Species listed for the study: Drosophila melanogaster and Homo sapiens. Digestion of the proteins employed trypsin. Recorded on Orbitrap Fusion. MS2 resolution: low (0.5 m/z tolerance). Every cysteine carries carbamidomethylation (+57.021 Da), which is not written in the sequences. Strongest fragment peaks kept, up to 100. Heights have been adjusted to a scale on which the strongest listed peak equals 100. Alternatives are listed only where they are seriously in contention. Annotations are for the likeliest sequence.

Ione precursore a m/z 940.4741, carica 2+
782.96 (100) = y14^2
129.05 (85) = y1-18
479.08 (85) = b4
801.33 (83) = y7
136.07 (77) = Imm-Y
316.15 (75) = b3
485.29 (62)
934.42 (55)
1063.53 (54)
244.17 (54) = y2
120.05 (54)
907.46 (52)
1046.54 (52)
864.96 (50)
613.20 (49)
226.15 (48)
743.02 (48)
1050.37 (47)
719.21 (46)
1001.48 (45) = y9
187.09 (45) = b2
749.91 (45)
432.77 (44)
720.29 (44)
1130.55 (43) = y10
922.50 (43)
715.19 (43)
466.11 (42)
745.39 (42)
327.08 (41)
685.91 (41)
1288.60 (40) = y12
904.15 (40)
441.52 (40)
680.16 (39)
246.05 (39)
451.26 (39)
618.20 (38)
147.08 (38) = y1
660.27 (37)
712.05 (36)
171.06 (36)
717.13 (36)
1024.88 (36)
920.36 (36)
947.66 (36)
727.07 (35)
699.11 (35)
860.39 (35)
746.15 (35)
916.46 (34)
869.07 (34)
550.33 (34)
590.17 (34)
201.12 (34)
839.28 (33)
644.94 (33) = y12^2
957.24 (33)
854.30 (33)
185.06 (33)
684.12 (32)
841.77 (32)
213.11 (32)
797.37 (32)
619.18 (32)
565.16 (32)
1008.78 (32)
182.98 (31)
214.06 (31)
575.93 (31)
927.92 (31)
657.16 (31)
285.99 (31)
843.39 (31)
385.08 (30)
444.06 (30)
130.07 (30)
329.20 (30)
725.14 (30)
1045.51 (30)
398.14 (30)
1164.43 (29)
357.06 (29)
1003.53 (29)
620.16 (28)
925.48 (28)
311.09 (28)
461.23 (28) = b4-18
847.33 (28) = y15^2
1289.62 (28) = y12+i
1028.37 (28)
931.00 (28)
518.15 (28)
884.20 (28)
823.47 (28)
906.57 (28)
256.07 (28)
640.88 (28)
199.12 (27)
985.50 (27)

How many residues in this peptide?
Residue count: 17.

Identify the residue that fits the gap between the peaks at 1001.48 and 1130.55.
Spacing 129.07 -> glutamate (E), residue mass 129.04.

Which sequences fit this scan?
DAEYLSAESISNSLRPK (99%)

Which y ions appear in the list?
y1, y2, y7, y9, y10, y12, y14 and y15.

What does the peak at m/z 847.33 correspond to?
m/z 847.33: y15^2, the last 15 residues (EYLSAESISNSLRPK), charge 2+.

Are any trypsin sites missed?
No missed cleavages.